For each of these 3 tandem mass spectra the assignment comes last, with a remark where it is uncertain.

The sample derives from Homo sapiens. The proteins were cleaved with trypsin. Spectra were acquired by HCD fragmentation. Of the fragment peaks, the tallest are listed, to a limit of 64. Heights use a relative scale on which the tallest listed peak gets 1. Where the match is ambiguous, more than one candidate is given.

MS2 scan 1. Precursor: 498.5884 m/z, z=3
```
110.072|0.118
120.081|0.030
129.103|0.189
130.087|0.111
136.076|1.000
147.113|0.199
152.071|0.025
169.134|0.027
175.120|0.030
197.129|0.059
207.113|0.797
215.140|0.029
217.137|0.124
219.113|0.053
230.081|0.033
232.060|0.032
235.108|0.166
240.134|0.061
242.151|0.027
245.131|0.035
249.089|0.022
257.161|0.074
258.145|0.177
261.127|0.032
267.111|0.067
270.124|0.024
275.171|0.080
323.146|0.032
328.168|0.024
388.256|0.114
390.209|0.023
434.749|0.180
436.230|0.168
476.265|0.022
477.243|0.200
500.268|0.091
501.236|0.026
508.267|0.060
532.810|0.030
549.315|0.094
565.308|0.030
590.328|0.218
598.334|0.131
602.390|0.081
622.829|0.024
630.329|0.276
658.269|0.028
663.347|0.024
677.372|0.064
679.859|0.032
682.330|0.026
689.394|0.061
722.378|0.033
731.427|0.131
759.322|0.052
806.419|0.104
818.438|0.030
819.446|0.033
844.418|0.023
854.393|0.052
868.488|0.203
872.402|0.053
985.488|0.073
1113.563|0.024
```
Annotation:
147.113: y1
275.171: y2
388.256: y3
602.390: y5
731.427: y6
868.488: y7
434.749: y7++
500.268: y8++
630.329: y10++
235.108: b2
129.103: y1-H2O
130.087: y1-NH3
257.161: y2-H2O
258.145: y2-NH3
207.113: a2
197.129: TI-H2O internal
215.140: TI internal
217.137: LM-CO internal
242.151: LQ internal
245.131: LM internal
261.127: M(+15.99)L internal
267.111: HE internal
110.072: imm. H
136.076: imm. Y
Shortlist: {"AYM(+15.99)LMHETILQK": "50%", "AYMLM(+15.99)HETILQK": "50%"}
The fragments leave the site open.
Measured neutral mass: 1492.743 Da

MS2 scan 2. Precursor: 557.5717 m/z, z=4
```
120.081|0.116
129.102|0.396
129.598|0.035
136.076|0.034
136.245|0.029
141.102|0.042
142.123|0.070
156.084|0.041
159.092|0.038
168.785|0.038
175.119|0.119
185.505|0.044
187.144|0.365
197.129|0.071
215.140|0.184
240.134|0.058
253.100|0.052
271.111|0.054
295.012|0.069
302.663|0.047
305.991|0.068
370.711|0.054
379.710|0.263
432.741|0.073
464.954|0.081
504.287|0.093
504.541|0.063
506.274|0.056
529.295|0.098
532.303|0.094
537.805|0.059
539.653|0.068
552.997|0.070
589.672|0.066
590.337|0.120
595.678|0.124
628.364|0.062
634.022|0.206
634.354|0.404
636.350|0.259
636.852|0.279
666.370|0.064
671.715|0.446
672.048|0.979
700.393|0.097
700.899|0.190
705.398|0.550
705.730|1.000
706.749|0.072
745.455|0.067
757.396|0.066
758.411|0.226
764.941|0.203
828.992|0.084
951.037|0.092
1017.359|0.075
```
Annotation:
175.119: y1
302.663: y5++
432.741: y7++
506.274: y8++
636.350: y10++
595.678: y14+++
634.022: y15+++
671.715: y16+++
705.398: y17+++
215.140: b2
700.393: b6
197.129: b2-H2O
187.144: a2
120.081: imm. F
634.354: y15+++ iso1
636.852: y10++ iso1
672.048: y16+++ iso1
705.730: y17+++ iso1
Shortlist: {"LTLDEKKKFLFFLTGRDR": "99%"}
Mods: none | Error: +2.3 ppm | Measured neutral mass: 2226.258 Da

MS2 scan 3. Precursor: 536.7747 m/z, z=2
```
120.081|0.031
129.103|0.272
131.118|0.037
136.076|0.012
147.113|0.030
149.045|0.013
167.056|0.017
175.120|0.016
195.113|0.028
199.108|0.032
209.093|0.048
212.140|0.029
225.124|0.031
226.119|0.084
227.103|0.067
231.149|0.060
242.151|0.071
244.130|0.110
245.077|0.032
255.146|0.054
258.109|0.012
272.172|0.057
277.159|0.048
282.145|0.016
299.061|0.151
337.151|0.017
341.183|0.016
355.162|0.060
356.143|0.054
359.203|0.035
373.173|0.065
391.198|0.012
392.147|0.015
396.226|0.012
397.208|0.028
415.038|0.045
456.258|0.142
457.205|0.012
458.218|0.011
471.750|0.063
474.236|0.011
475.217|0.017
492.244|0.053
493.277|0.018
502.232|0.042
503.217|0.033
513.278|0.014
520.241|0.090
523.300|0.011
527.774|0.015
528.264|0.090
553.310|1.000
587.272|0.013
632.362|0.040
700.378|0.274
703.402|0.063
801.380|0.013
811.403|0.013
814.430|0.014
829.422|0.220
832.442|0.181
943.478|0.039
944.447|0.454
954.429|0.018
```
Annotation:
175.120: y1
272.172: y2
359.203: y3
456.258: y4
553.310: y5
277.159: y5++
700.378: y6
829.422: y7
944.447: y8
244.130: b2
373.173: b3
520.241: b4
801.380: b7
255.146: y2-NH3
226.119: b2-H2O
227.103: b2-NH3
355.162: b3-H2O
356.143: b3-NH3
502.232: b4-H2O
503.217: b4-NH3
492.244: a4
527.774: prec-H2O++
528.264: prec-NH3++
195.113: PP internal
245.077: DE internal
282.145: PPS internal
392.147: DEF internal
120.081: imm. F
Shortlist: {"KDEFPPSPR": "99%"}
Mods: none | Error: -0.1 ppm | Measured neutral mass: 1071.535 Da